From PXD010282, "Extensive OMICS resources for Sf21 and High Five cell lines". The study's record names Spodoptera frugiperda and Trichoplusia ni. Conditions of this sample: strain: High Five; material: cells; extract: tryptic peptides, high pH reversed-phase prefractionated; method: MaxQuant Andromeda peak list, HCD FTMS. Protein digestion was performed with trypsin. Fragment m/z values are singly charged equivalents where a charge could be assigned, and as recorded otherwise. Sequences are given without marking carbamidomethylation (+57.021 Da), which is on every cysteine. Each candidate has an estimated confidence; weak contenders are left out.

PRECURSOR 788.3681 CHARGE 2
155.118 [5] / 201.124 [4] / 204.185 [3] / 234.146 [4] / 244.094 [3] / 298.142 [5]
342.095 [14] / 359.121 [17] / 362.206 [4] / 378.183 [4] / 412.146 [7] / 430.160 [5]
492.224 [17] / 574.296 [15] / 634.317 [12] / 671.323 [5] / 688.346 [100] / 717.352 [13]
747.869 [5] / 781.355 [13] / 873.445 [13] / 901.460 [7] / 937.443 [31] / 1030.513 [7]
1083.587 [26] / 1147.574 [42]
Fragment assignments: {"378.183": "y3", "492.224": "y4", "688.346": "y6", "901.460": "y8", "1030.513": "y9", "201.124": "b2", "671.323": "y6-NH3", "298.142": "b3-H2O"}
Suggested sequence: LSDTEENVPVNCAK 90%
Monoisotopic mass: 1574.7246 Da
Share of listed intensity explained: 39%
Bond coverage: 6 of 13
Protein: Structural maintenance of chromosomes protein 6 (LOC113496771, A0A7E5VU79)
Species: Trichoplusia ni
Measured neutral mass: 1574.722 Da
Residues whose order the peaks leave open: L1-S2, D3-E5, N7-V8, P9-V10, C12-K14